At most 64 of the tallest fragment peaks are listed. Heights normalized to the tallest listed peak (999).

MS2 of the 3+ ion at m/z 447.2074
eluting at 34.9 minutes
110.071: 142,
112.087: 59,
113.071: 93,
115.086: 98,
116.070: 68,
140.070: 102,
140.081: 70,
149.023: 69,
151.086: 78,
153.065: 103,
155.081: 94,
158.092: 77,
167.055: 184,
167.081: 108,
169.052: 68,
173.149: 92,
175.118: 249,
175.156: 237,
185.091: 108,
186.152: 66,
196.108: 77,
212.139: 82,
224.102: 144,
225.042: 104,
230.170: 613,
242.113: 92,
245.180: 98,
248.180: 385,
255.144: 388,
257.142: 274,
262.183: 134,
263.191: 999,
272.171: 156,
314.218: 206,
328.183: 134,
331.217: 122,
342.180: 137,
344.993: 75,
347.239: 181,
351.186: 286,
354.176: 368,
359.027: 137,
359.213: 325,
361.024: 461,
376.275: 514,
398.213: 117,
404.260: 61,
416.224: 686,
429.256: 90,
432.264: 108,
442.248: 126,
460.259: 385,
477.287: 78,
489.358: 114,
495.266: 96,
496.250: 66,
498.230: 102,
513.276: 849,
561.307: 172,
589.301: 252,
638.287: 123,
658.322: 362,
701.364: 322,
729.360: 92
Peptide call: (+229.16)-ETES(+79.97)APGSPR, probability 99%
Modifications: a TMT 6/10/11-plex tag on the N-terminus and phosphorylation on S4; Error: -1.2 ppm; Matched intensity: 46%; Organism: Homo sapiens; Precursor neutral mass: 1338.600 Da; Order taken from the database: S4-A5, G7-S8
Peak labels:
| m/z | ion |
|---|---|
| 175.118 | y(1) |
| 272.171 | y(2) |
| 416.224 | y(4) |
| 513.276 | y(5) |
| 257.142 | y(5)^2+ |
| 359.213 | b(1) |
| 460.259 | b(2) |
| 589.301 | b(3) |
| 158.092 | y(1)-NH3 |
| 255.144 | y(2)-NH3 |
| 342.180 | y(3)-NH3 |
| 398.213 | y(4)-H2O |
| 495.266 | y(5)-H2O |
| 496.250 | y(5)-NH3 |
| 442.248 | b(2)-H2O |
| 658.322 | b(4)-H3PO4 |
| 729.360 | b(5)-H3PO4 |
| 331.217 | a(1) |
| 432.264 | a(2) |
| 561.307 | a(3) |
| 224.102 | internal PGS-H2O |
| 242.113 | internal PGS |
| 112.087 | imm. R-NH3 |
| 230.170 | intact tag |

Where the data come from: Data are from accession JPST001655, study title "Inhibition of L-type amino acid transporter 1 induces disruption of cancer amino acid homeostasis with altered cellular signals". Organism: Homo sapiens. Conditions of this sample: material: biliary tract cancer cells; strain: KKU-100; time: 15 min; extract: Fe(III)-IMAC phosphopeptide enrichment. The peptides result from digestion with trypsin. Acquired on Q Exactive.